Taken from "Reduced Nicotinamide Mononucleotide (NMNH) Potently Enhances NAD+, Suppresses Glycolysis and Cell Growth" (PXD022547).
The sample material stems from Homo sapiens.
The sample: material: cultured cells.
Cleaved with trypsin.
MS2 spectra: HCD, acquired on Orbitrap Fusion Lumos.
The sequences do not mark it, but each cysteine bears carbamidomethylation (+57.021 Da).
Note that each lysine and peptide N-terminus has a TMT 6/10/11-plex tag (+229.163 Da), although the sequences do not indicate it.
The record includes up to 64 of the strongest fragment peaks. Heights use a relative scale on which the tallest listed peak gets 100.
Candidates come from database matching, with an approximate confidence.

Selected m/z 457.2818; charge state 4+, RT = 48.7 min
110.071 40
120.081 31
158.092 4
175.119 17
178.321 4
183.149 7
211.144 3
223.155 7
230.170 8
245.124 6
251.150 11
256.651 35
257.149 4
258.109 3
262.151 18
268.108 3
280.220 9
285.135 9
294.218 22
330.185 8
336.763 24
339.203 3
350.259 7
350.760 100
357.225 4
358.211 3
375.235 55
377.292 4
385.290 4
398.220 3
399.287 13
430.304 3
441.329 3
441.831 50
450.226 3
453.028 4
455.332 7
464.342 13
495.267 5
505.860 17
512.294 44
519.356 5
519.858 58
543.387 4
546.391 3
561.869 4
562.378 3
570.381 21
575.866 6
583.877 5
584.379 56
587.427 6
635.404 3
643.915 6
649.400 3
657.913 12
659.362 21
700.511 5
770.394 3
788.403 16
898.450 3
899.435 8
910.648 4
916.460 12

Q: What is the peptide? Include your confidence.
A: KLPIQEFHLSR
Est. probability: 99%
Also possible: none

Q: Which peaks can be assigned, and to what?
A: 350.760 b2^2, 519.858 b5^2, 584.379 b6^2, 375.235 y3, 512.294 y4, 110.071 imm H, 256.651 y4^2, 120.081 imm F, 294.218 b1^2, 659.362 y5, 262.151 y2, 175.119 y1, 788.403 y6, 399.287 b3^2, 916.460 y7, 657.913 b7^2, 251.150 int HL, 285.135 int FH, 230.170 intact tag, 899.435 y7-NH3, 330.185 y5^2, 223.155 int HL-CO, 183.149 int LP-CO, 587.427 b1, 575.866 b6-NH3^2, 245.124 y2-NH3, 495.267 y4-NH3, 700.511 b2, 357.225 y3-H2O, 910.648 b4, 453.028 precursor-NH3^4, 158.092 y1-NH3, 770.394 y6-H2O, 450.226 y7-NH3^2, 898.450 y7-H2O, 358.211 y3-NH3, 339.203 int PIQ, 649.400 b7-NH3^2, 398.220 int FHL, 258.109 int QE, 211.144 int LP

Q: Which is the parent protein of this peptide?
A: Flap endonuclease 1 (FEN1, P39748), residues 201 to 211.

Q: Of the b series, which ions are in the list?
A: b1, b2, b3, b4, b5, b6 and b7.